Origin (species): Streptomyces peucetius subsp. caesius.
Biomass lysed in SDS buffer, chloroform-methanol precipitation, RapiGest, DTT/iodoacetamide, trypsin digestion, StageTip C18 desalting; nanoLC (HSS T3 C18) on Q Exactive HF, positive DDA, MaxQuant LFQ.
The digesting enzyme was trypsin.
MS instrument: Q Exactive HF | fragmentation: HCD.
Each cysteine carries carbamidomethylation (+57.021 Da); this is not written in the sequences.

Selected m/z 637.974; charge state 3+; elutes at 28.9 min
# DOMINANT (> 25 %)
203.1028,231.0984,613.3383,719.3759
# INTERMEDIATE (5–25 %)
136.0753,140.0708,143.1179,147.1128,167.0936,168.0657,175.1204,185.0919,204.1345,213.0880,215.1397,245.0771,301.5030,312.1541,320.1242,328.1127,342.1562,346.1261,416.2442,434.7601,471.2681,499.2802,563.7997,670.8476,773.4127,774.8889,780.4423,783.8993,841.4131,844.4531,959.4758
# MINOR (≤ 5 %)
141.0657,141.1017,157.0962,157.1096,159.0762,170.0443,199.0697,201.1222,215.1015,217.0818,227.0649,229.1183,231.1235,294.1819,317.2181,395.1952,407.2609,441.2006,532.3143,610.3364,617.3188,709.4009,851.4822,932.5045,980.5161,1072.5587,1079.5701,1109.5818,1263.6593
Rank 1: TEDEPDVEEAAVRPAQR
Assignment confidence: very strong, 99%
PTMs: none
Monoisotopic mass: 1910.8970 Da
Share of listed intensity explained: 68%
Bonds covered: 10 of 16
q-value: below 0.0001
Neutral mass: 1910.900 Da
Residues whose order the peaks leave open: T1-E2, A10-R13, P14-Q16
Marked peaks:
- y1-H2O, 157.11
- y1, 175.12
- VE-CO internal, 201.12
- a2, 203.10
- b2-H2O, 213.09
- DV internal, 215.10
- ED-CO internal, 217.08
- ED-H2O internal, 227.06
- VE internal, 229.12
- b2, 231.10
- ED internal, 245.08
- PDV internal, 312.15
- b3-H2O, 328.11
- b3, 346.13
- y8 2+, 434.76
- EPDV internal, 441.20
- y4, 471.27
- y9 2+, 499.28
- y10 2+, 563.80
- y5-NH3, 610.34
- y11 2+, 613.34
- y12 2+, 670.85
- y13 2+, 719.38
- y14-H2O 2+, 774.89
- y7-NH3, 780.44
- y14 2+, 783.90
- y15 2+, 841.41
- y8-NH3, 851.48
- y10-NH3, 1109.58